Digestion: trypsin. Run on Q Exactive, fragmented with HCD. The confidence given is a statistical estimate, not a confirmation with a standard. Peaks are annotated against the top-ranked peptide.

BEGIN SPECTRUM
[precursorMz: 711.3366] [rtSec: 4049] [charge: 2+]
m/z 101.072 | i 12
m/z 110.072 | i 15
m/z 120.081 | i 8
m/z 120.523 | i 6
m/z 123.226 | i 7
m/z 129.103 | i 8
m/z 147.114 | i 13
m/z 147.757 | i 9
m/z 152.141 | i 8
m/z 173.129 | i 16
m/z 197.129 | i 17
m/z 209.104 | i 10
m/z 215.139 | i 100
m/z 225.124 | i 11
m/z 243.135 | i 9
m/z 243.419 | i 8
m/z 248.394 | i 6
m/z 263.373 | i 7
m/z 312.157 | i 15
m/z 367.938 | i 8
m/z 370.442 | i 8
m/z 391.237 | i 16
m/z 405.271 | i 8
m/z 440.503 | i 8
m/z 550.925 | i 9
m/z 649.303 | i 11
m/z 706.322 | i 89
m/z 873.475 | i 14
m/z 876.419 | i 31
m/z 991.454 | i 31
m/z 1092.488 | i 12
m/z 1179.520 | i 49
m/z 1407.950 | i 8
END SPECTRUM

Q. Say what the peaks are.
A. {"147.114": "y1", "649.303": "y6", "706.322": "y7", "876.419": "y9", "991.454": "y10", "1092.488": "y11", "1179.520": "y12", "243.135": "b2", "129.103": "y1-H2O", "225.124": "b2-H2O", "312.157": "b3-H2O", "215.139": "a2"}

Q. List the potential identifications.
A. EISTDGLGGGDC[Carbamidomethyl]LK
How sure: 99%

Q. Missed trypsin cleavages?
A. No, none.

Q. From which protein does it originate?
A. 1-acyl-sn-glycerol-3-phosphate acyltransferase alpha (Agpat1, O35083), residues 262 to 275.

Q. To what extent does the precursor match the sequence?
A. The calculated m/z equals 711.3325; accordingly, the error equals +5.8 ppm.

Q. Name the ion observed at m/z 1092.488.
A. The peak at m/z 1092.488 comes from y11, that is, the last 11 residues (TDGLGGGDCLK), charge 1+.